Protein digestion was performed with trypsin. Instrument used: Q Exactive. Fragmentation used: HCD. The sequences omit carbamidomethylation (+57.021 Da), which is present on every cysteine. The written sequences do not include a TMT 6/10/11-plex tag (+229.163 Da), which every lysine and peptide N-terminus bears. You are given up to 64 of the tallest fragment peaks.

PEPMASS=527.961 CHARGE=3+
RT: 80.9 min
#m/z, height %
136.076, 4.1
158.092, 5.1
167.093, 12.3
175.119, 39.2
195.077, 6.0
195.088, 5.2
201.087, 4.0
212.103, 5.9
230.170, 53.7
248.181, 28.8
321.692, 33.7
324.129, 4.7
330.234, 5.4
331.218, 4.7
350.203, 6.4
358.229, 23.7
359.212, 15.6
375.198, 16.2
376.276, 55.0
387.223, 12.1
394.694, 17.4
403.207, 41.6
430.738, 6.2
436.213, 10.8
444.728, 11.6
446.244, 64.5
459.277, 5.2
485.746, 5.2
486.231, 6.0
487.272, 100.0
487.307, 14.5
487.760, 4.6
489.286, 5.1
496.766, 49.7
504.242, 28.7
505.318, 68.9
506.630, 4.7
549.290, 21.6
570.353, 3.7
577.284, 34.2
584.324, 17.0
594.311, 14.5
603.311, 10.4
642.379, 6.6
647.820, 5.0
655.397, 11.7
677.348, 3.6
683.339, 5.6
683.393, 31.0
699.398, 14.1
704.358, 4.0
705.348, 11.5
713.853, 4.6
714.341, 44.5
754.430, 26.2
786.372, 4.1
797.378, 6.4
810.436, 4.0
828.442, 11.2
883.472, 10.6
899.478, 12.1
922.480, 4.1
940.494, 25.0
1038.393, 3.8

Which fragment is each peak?
376.276	y1 +K
505.318	y2 +E
642.379	y3 +H
321.692	y3^2+
699.398	y4 +G
350.203	y4^2+
828.442	y5 +E
899.478	y6 +A
358.229	b1 +Q
487.272	b2 +E
584.324	b3 +P
683.393	b4 +V
754.430	b5 +A
883.472	b6 +E
940.494	b7 +G
487.307	y2-H2O
810.436	y5-H2O
922.480	b7-H2O
330.234	a1
459.277	a2
655.397	a4
167.093	internal GH-CO
195.088	internal GH
201.087	internal AE
324.129	internal EGH
230.170	cleaved tag

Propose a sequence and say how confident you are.
QEPVAEGHEK (almost certain)

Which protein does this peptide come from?
Zinc finger protein 516 (ZNF516, Q92618), residues 1044 to 1053.